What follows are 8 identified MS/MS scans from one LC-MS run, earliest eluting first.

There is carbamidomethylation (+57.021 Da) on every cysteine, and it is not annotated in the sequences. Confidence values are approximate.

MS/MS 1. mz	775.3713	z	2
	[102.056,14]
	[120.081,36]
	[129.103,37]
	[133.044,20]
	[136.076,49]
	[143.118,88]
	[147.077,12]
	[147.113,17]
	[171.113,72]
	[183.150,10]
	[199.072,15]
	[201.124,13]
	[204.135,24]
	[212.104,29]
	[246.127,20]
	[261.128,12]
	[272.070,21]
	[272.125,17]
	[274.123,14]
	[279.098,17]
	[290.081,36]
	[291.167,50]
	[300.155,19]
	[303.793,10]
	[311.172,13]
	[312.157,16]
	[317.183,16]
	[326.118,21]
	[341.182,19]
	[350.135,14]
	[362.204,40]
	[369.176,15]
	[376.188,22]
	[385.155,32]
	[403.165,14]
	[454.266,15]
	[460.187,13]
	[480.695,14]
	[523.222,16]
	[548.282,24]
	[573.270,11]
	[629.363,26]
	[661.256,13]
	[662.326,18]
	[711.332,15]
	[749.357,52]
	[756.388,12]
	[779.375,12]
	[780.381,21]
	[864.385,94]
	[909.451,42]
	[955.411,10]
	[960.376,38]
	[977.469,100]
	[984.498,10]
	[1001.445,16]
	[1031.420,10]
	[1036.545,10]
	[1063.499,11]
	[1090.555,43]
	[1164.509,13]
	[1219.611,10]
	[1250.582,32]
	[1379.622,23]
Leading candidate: AVECLLDSNWASGK
Probability correct: 99%
Theoretical neutral mass: 1548.7242 Da
Intensity explained: 58%
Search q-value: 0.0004
Source protein: Translocation protein SEC62 (LOC116287216, A0A6P8H2R2)
Protein positions: 54-67
Annotated peaks: y9 at 977.469, y8 at 864.385, a2 at 143.118, b2 at 171.113, y7 at 749.357, y3 at 291.167, y10 at 1090.555, y4 at 362.204, y1-H2O at 129.103, int(EC) at 290.081, int(ECL-H2O) at 385.155, y11 at 1250.582, y2 at 204.135, y5 at 548.282, y12 at 1379.622, int(EC-H2O) at 272.070, C(cam) immonium at 133.044, int(CL-CO) at 246.127, b3 at 300.155, y6 at 662.326, y1 at 147.113, E immonium at 102.056, int(ECL) at 403.165, int(CL) at 274.123, b4 at 460.187, b5 at 573.270

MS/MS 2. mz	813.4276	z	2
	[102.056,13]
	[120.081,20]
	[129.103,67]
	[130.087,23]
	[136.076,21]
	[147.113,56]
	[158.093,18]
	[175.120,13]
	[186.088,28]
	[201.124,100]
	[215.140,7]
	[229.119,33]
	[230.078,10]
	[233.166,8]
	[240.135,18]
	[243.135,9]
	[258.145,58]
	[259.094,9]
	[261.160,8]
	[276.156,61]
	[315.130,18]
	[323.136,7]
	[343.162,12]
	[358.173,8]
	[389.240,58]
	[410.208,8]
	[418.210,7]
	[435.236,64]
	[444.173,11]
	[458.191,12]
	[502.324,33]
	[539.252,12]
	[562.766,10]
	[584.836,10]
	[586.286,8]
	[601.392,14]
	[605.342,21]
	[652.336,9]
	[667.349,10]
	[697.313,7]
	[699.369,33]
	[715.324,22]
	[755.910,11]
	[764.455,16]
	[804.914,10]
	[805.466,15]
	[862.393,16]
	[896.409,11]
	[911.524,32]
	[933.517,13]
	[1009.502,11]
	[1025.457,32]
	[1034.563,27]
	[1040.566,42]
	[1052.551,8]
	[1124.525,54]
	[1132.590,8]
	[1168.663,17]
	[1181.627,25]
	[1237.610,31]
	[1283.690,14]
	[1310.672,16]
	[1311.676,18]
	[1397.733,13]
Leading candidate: DINDKEFYVIIEK
Probability correct: 99%
Theoretical neutral mass: 1624.8348 Da
Intensity explained: 72%
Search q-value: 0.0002
Source protein: ZP domain-containing protein-like isoform X1 (LOC116301747, A0A6P8IIX6)
Protein positions: 510-522
Annotated peaks: a2 at 201.124, y1-H2O at 129.103, y2 at 276.156, y3 at 389.240, y2-H2O at 258.145, y1 at 147.113, b9 at 1124.525, y8 at 1040.566, b2 at 229.119, y4 at 502.324, y11(2+) at 699.369, b8 at 1025.457, y7 at 911.524, b10 at 1237.610, y1-NH3 at 130.087, b6 at 715.324, Y immonium at 136.076, F immonium at 120.081, y9 at 1168.663, b7 at 862.393, y6 at 764.455, y10 at 1283.690, y5 at 601.392, y11 at 1397.733, E immonium at 102.056, b4 at 458.191, int(EFYV) at 539.252, b3 at 343.162, y12(2+) at 755.910, y9(2+) at 584.836, int(ND) at 230.078, b9(2+) at 562.766, prec-NH3(2+) at 804.914, int(IE) at 243.135, int(FYV) at 410.208, b5 at 586.286, int(NDK) at 358.173, b6-H2O at 697.313, int(IE-CO) at 215.140

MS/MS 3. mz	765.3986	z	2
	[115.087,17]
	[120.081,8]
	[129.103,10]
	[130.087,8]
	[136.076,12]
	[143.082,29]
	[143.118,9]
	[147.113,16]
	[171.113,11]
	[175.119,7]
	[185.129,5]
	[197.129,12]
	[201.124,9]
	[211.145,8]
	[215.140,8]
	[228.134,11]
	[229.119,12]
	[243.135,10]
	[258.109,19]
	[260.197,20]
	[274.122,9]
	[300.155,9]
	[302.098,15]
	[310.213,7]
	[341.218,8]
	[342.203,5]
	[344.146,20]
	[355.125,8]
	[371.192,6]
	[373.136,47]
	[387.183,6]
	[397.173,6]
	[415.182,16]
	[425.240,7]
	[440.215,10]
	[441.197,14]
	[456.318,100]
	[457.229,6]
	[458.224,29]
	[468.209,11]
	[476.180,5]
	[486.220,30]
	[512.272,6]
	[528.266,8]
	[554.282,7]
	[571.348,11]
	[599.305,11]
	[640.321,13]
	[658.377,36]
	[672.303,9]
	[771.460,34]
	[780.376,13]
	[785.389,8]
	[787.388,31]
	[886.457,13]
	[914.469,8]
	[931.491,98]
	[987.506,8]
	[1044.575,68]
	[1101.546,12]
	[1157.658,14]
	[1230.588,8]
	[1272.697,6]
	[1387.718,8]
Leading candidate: AADDLLCLSDPVLK
Probability correct: 99%
Theoretical neutral mass: 1528.7807 Da
Intensity explained: 73%
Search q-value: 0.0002
Source protein: Uncharacterized protein LOC116295502 (LOC116295502, A0A6P8HV56)
Protein positions: 225-238
Annotated peaks: y4 at 456.318, y8 at 931.491, y9 at 1044.575, b4 at 373.136, y6 at 658.377, y7 at 771.460, b5 at 486.220, b2 at 143.082, a5 at 458.224, int(DDL) at 344.146, y2 at 260.197, b3 at 258.109, a2 at 115.087, int(ADDL) at 415.182, y1 at 147.113, int(ADD) at 302.098, y10 at 1157.658, int(DL) at 229.119, int(PV) at 197.129, y5 at 571.348, b6 at 599.305, b5-H2O at 468.209, y1-H2O at 129.103, int(LC) at 274.122, int(LS) at 201.124, y8-NH3 at 914.469, b4-H2O at 355.125, y1-NH3 at 130.087, y12 at 1387.718, int(PVL) at 310.213, int(DPVL) at 425.240, int(DDLL) at 457.229, y11 at 1272.697, int(CLSD) at 476.180, int(DLL) at 342.203

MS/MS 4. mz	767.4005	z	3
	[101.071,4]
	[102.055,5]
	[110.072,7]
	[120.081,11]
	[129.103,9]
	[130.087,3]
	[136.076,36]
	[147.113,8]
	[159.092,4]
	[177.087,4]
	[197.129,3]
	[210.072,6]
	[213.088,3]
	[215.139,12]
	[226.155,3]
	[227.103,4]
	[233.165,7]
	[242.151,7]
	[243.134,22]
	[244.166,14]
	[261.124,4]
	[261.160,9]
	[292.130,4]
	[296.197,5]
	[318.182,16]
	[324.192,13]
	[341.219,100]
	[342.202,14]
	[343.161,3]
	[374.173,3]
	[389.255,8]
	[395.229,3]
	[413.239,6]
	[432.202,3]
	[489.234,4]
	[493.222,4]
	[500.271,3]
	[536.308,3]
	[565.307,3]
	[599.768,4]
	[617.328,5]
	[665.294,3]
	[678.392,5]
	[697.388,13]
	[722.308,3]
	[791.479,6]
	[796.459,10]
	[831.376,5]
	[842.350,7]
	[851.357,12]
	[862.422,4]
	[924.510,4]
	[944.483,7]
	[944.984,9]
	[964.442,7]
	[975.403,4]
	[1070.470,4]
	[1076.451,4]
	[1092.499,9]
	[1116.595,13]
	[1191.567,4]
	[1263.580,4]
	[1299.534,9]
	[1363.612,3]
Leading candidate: ELVAPPSYGYGELQVGDAIPPK
Probability correct: 90%
Theoretical neutral mass: 2299.1736 Da
Intensity explained: 58%
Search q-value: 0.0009
Source protein: peptidylprolyl isomerase (LOC116307798, A0A6P8J857)
Protein positions: 104-125
Annotated peaks: y3 at 341.219, Y immonium at 136.076, b2 at 243.134, y2 at 244.166, b3 at 342.202, y7 at 697.388, b3-H2O at 324.192, a2 at 215.139, y8 at 796.459, y1-H2O at 129.103, y18(2+) isotope at 944.984, y1 at 147.113, y18(2+) at 944.483, int(LQ) at 242.151, b4 at 413.239, a1 at 102.055, Q immonium at 101.071, b12 at 1263.580, y9 at 924.510, int(VGDA) at 343.161, b4-H2O at 395.229, y2-H2O at 226.155, y1-NH3 at 130.087, int(PPSYGY) at 665.294

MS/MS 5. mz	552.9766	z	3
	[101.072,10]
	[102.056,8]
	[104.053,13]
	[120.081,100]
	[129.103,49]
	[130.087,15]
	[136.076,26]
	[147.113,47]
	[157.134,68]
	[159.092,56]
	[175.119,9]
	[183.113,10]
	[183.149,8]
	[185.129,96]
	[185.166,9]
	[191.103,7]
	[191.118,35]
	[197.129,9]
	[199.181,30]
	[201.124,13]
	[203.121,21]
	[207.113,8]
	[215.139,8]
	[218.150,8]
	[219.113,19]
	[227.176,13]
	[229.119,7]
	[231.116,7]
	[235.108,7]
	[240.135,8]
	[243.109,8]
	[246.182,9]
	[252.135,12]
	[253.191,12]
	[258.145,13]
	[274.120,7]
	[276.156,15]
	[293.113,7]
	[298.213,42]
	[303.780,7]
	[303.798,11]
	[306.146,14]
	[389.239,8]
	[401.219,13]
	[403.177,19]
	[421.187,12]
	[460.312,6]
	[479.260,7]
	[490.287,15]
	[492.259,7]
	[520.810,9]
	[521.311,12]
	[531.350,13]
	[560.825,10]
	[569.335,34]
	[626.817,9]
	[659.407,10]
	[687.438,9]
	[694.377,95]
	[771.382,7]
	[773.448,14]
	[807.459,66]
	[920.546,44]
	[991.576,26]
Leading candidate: FSWVPPGLNQATLVK
Probability correct: 99%
Theoretical neutral mass: 1655.9035 Da
Intensity explained: 35%
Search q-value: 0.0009
Source protein: Testin-like isoform X1 (LOC116301239, A0A6P8IH80)
Protein positions: 112-126
Annotated peaks: F immonium at 120.081, W immonium at 159.092, y1-H2O at 129.103, y1 at 147.113, y11(2+) at 569.335, b3-H2O at 403.177, y1-NH3 at 130.087, y7 at 773.448, y5 at 531.350, int(PPG) at 252.135, b3 at 421.187, y10(2+) isotope at 521.311, y6 at 659.407, y11-NH3(2+) at 560.825, Q immonium at 101.072, y2 at 246.182, y10(2+) at 520.810, a2 at 207.113, b2 at 235.108, int(PPGLN) at 479.260, b7 at 771.382, y4 at 460.312

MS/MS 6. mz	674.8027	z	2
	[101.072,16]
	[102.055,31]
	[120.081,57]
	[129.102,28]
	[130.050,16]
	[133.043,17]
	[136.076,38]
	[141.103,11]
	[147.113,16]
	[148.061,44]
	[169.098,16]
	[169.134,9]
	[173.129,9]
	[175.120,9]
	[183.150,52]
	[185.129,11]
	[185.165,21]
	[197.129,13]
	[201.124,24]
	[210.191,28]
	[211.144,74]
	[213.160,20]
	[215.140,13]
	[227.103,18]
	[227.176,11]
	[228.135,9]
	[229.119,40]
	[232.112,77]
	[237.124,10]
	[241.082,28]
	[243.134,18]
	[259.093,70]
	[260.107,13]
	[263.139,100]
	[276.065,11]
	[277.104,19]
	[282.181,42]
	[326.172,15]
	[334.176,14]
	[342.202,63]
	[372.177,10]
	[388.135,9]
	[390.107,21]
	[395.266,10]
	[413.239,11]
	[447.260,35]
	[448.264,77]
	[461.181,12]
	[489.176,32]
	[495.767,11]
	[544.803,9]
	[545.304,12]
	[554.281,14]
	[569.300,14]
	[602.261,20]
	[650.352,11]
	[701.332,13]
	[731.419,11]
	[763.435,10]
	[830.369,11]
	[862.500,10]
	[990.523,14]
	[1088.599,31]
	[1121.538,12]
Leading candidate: DCGGVLVELEEE
Probability correct: 99%
Theoretical neutral mass: 1347.5864 Da
Intensity explained: 21%
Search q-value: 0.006
Source protein: Methylmalonyl-CoA epimerase, mitochondrial (LOC116306131, A0A6P8J344)
Protein positions: 174-185
Annotated peaks: y2-H2O at 259.093, y1 at 148.061, b5 at 489.176, E immonium at 102.055, b4 at 390.107, b6 at 602.261, y2 at 277.104, C(cam) immonium at 133.043, y1-H2O at 130.050, b7 at 701.332, a5 at 461.181, b8 at 830.369, b2 at 276.065, y3-H2O at 388.135

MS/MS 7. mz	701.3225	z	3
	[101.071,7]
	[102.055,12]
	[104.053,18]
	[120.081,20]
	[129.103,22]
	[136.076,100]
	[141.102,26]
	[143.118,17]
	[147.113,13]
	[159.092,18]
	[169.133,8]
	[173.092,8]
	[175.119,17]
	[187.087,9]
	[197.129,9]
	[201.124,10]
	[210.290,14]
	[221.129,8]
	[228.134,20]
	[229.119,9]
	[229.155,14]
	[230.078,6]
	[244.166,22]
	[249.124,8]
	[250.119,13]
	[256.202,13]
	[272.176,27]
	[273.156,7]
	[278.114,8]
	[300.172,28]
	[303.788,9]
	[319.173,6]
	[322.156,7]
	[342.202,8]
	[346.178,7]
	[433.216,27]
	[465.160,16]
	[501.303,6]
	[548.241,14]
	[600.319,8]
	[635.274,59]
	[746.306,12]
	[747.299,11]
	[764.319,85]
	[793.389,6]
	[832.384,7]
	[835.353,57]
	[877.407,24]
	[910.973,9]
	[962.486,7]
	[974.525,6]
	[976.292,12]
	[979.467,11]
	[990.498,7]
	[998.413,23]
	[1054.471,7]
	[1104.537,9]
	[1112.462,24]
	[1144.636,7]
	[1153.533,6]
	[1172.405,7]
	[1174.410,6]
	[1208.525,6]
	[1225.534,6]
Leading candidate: LWYGEDLLNYAESDNSGR
Probability correct: 99%
Theoretical neutral mass: 2100.9389 Da
Intensity explained: 64%
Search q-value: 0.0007
Source protein: Uncharacterized protein LOC116286624 (LOC116286624, A0A6P8H0Y3)
Protein positions: 133-150
Annotated peaks: Y immonium at 136.076, b6 at 764.319, y6 at 635.274, y8 at 835.353, b2 at 300.172, y4 at 433.216, a2 at 272.176, b7 at 877.407, y10 at 1112.462, y9 at 998.413, int(LN) at 228.134, W immonium at 159.092, y1 at 175.119, int(YGED) at 465.160, y5 at 548.241, int(NY-CO) at 250.119, b6-H2O at 746.306, E immonium at 102.055, y7-NH3 at 747.299, int(DL-CO) at 201.124, b9 at 1104.537, int(DL) at 229.119, int(DLL) at 342.202, int(NY) at 278.114, b8 at 990.498, y3 at 319.173, y11 at 1225.534, int(DN) at 230.078, y11-NH3 at 1208.525

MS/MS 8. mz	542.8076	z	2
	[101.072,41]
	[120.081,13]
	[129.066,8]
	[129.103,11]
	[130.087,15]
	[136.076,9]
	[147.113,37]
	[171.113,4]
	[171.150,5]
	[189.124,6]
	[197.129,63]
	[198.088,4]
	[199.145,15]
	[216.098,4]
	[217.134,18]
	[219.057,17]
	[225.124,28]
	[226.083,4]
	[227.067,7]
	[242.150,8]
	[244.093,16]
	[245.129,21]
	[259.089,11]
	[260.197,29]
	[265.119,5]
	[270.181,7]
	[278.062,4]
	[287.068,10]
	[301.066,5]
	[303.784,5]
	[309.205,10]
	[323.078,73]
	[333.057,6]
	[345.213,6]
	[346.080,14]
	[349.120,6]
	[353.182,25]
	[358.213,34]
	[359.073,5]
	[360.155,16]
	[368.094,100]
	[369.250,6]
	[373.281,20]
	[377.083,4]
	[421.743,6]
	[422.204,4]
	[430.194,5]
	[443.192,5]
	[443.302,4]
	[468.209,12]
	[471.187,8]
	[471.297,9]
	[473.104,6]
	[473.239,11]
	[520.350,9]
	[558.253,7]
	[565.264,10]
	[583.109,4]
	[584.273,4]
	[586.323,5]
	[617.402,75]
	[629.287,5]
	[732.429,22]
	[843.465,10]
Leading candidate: [-17.0265]-QLQDPFLLK
Probability correct: 99%
Theoretical neutral mass: 1083.5964 Da
Intensity explained: 52%
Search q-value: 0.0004
Source protein: Guanine nucleotide-binding protein subunit gamma (LOC116308490, A0A6P8JEE8)
Protein positions: 47-55
Annotated peaks: y5 at 617.402, a2 at 197.129, Q immonium at 101.072, y1 at 147.113, int(PFL) at 358.213, y2 at 260.197, b2 at 225.124, b3 at 353.182, y6 at 732.429, y3 at 373.281, int(DPF) at 360.155, y1-NH3 at 130.087, F immonium at 120.081, b4 at 468.209, y1-H2O at 129.103, int(DPFL) at 473.239, y5(2+) at 309.205, y7-NH3 at 843.465, b5 at 565.264, int(PFLL) at 471.297, y4 at 520.350, y7-H2O(2+) at 421.743

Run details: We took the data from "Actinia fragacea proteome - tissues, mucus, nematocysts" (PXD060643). Species of origin: Actinia fragacea. Recorded for this sample: extract: SDT buffer protein extract, trypsin digest. The digesting enzyme was trypsin. Run on Q Exactive HF, fragmented with HCD.